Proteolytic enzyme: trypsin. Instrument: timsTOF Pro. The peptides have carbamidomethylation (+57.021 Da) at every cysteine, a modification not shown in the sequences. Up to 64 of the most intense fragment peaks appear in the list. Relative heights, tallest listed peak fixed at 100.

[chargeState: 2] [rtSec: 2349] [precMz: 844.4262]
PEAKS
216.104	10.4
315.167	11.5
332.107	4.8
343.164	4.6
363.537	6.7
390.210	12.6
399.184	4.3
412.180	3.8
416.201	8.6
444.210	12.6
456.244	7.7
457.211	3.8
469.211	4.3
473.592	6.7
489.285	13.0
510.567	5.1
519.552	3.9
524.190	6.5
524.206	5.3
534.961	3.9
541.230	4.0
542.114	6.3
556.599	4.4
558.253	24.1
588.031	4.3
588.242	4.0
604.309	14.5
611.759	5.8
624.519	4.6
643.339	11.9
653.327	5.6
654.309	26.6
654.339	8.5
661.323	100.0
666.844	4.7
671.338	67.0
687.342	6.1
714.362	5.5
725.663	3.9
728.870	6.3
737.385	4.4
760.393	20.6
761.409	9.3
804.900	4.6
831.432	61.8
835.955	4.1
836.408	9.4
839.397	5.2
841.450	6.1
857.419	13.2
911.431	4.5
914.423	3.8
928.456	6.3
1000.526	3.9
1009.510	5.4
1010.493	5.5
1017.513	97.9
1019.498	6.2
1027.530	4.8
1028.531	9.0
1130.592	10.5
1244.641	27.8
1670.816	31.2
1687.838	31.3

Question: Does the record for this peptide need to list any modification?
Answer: Modifications to report: none.

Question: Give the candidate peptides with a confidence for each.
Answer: TNVENIWAVGDVTNR (very strong, 99%)

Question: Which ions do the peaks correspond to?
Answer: 315.167 is b3, 343.164 is NVE internal, 390.210 is y3, 444.210 is b4, 456.244 is VENI internal, 489.285 is y4, 541.230 is b5-NH3, 558.253 is b5, 604.309 is y5, 643.339 is a6, 653.327 is b6-H2O, 654.309 is b6-NH3, 661.323 is y6, 671.338 is b6, 687.342 is y12++, 760.393 is y7, 831.432 is y8, 839.397 is b7-H2O, 857.419 is b7, 911.431 is b8-NH3, 928.456 is b8, 1009.510 is b9-H2O, 1010.493 is b9-NH3, 1017.513 is y9, 1027.530 is b9, 1130.592 is y10, 1244.641 is y11, 1687.838 is precursor

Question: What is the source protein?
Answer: Glutathione reductase (gor, Q57DB7), residues 296 to 310.

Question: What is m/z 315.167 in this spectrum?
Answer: Identity of m/z 315.167: b3 - the first 3 residues (TNV), charge 1+.

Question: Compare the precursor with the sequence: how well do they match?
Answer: The deviation from the calculated m/z of 844.4236 is +3.1 ppm.

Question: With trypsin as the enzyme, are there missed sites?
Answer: Zero missed sites.